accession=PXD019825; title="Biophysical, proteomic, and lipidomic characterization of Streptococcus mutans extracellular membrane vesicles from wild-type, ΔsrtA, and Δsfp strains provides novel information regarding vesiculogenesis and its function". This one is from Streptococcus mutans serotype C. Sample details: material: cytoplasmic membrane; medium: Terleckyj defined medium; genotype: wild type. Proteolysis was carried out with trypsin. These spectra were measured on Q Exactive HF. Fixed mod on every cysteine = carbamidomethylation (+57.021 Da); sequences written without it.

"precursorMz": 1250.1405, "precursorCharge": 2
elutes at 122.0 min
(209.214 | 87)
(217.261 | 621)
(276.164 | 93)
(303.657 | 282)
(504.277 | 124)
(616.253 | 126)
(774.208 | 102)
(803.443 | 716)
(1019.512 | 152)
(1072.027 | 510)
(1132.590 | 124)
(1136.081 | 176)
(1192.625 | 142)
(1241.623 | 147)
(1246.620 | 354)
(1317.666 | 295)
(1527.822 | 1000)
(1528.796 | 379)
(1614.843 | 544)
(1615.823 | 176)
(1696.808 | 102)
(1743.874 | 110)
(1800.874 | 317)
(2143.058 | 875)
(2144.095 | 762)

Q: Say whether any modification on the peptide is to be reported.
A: Nope.

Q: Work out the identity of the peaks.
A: 276.164 is y2; 504.277 is y4; 803.443 is y6; 1019.512 is y8; 1072.027 is y20++; 1132.590 is y9; 1136.081 is y21++; 1192.625 is y22++; 1241.623 is prec-NH3++; 1246.620 is y10; 1317.666 is y11; 1527.822 is y13; 1614.843 is y14; 1696.808 is b17; 1743.874 is y15; 2143.058 is y20

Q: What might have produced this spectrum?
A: DIKPSGTGESPLANLTDWLEVTR
Confidence in the match: 0.99

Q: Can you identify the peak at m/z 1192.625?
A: You are looking at y22++ at m/z 1192.625, which corresponds to the last 22 residues (IKPSGTGESPLANLTDWLEVTR), charge 2+.